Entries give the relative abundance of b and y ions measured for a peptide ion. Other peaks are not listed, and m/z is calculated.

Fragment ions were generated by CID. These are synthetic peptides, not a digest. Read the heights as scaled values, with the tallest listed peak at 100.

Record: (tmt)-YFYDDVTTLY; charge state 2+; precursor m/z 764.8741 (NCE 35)
295.1652 33 y2
1032.4875 67 b6
1133.5353 67 b7
1234.5829 100 b8

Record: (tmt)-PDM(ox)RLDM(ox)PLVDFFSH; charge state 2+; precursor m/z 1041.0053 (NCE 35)
442.2499 58 b2
537.2456 35 y4
652.2725 23 y5
751.3409 8 y6
772.8862 31 b11^2
820.3840 4 y13^2
846.4203 12 b12^2
858.4705 8 b5
864.4250 4 y7
919.9546 27 b13^2
961.4778 27 y8
963.4706 58 b14^2
973.4974 100 b6
1108.5132 50 y9
1120.5328 12 b7
1330.6697 4 b9
1429.7380 12 b10
1544.7650 23 b11
1639.7607 27 y13
1691.8334 4 b12
1838.9019 4 b13
1925.9338 4 b14

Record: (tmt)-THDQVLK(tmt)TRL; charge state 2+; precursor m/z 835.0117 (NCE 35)
288.2030 2 y2
331.2179 10 b1
389.2507 6 y3
430.3000 2 y5^2
468.2768 6 b2
479.8342 3 y6^2
543.8635 28 y7^2
583.3038 100 b3
601.3770 9 y8^2
640.8900 5 b7^2
669.9064 21 y9^2
691.4138 4 b8^2
711.3623 11 b4
746.5086 24 y4
769.4644 84 b9^2
810.4307 10 b5
859.5927 12 y5
923.5148 4 b6
958.6611 7 y6
1086.7196 92 y7
1201.7466 10 y8
1280.7727 7 b7
1338.8055 19 y9

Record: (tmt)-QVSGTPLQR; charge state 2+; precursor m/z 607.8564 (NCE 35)
175.1190 15 y1
303.1775 6 y2
358.2288 87 b1
379.7114 2 y7^2
416.2616 2 y3
429.2456 15 y8^2
457.2972 52 b2
513.3143 32 y4
544.3292 32 b3
601.3507 20 b4
614.3621 4 y5
671.3835 24 y6
702.3984 100 b5
758.4155 73 y7
799.4511 4 b6
857.4839 83 y8
912.5352 39 b7
1040.5938 54 b8

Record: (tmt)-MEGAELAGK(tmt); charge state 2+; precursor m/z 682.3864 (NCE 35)
361.2107 32 b1
376.2757 25 y1
433.2972 68 y2
490.2533 74 b2
502.2847 2 y8^2
504.3343 67 y3
547.2748 19 b3
617.4184 76 y4
618.3119 48 b4
746.4610 37 y5
747.3544 98 b5
817.4981 19 y6
860.4385 60 b6
874.5195 100 y7
931.4756 59 b7
988.4971 18 b8
1003.5621 66 y8

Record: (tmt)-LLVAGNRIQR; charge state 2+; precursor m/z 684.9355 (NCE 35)
303.1775 12 y2
343.2543 65 b1
372.2172 2 y6^2
416.2616 19 y3
456.3383 88 b2
457.2700 15 y8^2
477.3083 15 b7^2
513.8120 21 y9^2
533.8503 12 b8^2
555.4067 96 b3
572.3627 25 y4
597.8796 62 b9^2
626.4438 67 b4
743.4271 29 y6
797.5082 31 b6
814.4642 44 y7
913.5327 31 y8
953.6094 17 b7
1026.6167 40 y9
1066.6935 17 b8
1194.7520 100 b9

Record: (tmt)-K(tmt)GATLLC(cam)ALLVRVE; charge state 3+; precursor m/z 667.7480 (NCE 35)
247.1288 2 y2
294.2177 3 b1^2
322.7284 5 b2^2
358.2470 21 b3^2
400.2554 8 y7^2
403.2299 10 y3
408.7708 60 b4^2
465.3128 84 b5^2
480.2708 2 y8^2
502.2984 29 y4
521.8549 74 b6^2
587.4281 11 b1
593.3549 11 y10^2
601.8702 90 b7^2
615.3824 40 y5
637.3887 100 b8^2
644.4496 5 b2
679.3972 5 y12^2
693.9308 87 b9^2
715.4867 3 b3
728.4665 40 y6
750.4728 47 b10^2
799.5036 52 y7
816.5344 6 b4
878.0576 6 b12^2
927.5918 6 b13^2
929.6184 8 b5
959.5342 61 y8
1042.7025 8 b6
1072.6183 21 y9
1185.7024 6 y10
1286.7501 6 y11
1414.8086 2 y13

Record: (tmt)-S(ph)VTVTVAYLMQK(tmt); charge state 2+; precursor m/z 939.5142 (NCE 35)
376.2757 22 y1
397.1686 4 b1
504.3343 8 y2
541.3175 2 y7^2
591.8413 3 y8^2
597.2847 4 b3
635.3748 11 y3
641.3755 3 y9^2
691.8994 2 y10^2
696.3531 5 b4
741.4336 3 y11^2
748.4589 11 y4
797.4008 3 b5
896.4692 17 b6
911.5222 100 y5
967.5063 4 b7
982.5593 24 y6
1081.6277 13 y7
1130.5696 4 b8
1182.6754 21 y8
1243.6537 4 b9
1281.7438 8 y9
1374.6942 3 b10
1382.7915 9 y10
1481.8599 7 y11
1502.7527 4 b11